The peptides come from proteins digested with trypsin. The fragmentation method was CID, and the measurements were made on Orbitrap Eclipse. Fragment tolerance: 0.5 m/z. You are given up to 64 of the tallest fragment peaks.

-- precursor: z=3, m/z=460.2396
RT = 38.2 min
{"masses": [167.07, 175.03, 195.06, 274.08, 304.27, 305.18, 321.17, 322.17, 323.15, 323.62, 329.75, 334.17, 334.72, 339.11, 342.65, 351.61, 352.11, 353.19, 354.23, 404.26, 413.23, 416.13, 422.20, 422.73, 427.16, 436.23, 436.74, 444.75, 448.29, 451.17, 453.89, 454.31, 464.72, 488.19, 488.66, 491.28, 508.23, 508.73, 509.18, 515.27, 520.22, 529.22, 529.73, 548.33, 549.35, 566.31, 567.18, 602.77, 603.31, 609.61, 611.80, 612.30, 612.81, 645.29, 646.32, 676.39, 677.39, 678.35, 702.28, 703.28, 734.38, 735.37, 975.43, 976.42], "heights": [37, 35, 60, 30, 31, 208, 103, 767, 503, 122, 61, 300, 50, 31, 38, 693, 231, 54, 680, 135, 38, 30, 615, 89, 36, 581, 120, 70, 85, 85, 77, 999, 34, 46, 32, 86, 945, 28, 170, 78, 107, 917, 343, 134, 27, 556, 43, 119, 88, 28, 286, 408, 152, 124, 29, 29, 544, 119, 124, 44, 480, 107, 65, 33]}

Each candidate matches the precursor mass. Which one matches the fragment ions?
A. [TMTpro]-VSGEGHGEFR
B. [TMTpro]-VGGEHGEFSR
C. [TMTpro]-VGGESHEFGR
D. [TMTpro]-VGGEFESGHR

The answer is A.

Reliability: 0.99
Fragment annotation: {"454.31": "prec-H2O^3", "508.23": "y4", "529.22": "b8^2", "322.17": "y2", "351.61": "y6^2", "436.23": "b6^2", "677.39": "b4", "734.38": "b5", "305.18": "y2-NH3", "404.26": "b1", "548.33": "b3", "702.28": "y6", "645.29": "y5", "323.62": "y5^2", "602.77": "b9^2", "678.35": "b4 iso1", "520.22": "b8-H2O^2 or a3", "735.37": "b5 iso1", "491.28": "b2", "451.17": "y3", "444.75": "y8^2", "975.43": "y9", "488.19": "y9^2", "703.28": "y6 iso1", "342.65": "y6-H2O^2", "175.03": "y1", "464.72": "b7^2", "976.42": "y9 iso1", "416.13": "y7^2", "646.32": "y5 iso1", "549.35": "b3 iso1"}